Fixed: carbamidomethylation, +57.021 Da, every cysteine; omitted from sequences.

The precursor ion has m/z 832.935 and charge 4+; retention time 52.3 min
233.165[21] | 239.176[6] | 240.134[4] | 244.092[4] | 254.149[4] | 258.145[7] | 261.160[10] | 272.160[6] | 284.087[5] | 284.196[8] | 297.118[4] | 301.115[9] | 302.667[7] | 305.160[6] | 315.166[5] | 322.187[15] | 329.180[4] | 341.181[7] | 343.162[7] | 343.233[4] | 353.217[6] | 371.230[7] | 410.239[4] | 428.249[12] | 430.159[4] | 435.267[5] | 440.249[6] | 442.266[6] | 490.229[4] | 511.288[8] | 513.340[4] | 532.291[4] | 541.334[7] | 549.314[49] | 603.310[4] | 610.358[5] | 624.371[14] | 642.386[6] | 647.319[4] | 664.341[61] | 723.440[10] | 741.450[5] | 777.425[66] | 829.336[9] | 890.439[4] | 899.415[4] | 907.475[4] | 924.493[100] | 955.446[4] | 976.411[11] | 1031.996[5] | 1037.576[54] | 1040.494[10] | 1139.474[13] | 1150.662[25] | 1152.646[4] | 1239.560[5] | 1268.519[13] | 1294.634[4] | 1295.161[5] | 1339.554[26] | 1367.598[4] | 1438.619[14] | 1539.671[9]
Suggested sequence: VALSGLTVAEYFRDQEGQDVLLFIDNIFR
Probability: 99%
Mods: none
Monoisotopic mass: 3327.7139 Da
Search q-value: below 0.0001
Protein's organism: Echinococcus multilocularis
Precursor neutral mass: 3327.711 Da
Fragment ions: 924.493 -> y(7) | 777.425 -> y(6) | 664.341 -> y(5) | 1037.576 -> y(8) | 549.314 -> y(4) | 1150.662 -> y(9) | 233.165 -> internal LF-CO | 322.187 -> y(2) | 624.371 -> b(7)-H2O | 428.249 -> b(5) | 261.160 -> internal LF | 723.440 -> b(8)-H2O | 1040.494 -> b(19) 2+ | 301.115 -> internal GQD | 284.196 -> b(3) | 343.162 -> internal QDV | 258.145 -> internal LSG | 541.334 -> b(6) | 371.230 -> b(4) | 642.386 -> b(7) | 305.160 -> y(2)-NH3 | 272.160 -> internal ALS | 353.217 -> b(4)-H2O | 1031.996 -> b(19)-NH3 2+ | 741.450 -> b(8) | 435.267 -> y(3) | 532.291 -> y(4)-NH3 | 329.180 -> internal ALSG | 907.475 -> y(7)-NH3 | 513.340 -> a(6) | 410.239 -> b(5)-H2O | 430.159 -> internal DQEG | 647.319 -> y(5)-NH3 | 254.149 -> internal ALS-H2O | 343.233 -> a(4) | 490.229 -> internal FIDN | 240.134 -> internal LSG-H2O | 1294.634 -> y(21) 2+ | 244.092 -> internal DQ

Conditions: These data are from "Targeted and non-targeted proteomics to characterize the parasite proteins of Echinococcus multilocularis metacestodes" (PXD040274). The sample comes from Echinococcus multilocularis. Experimental condition: material: metacestode vesicle tissue; method: nanoLC C18, Q Exactive, data-dependent label-free. Digestion: trypsin. Spectra were acquired by HCD fragmentation.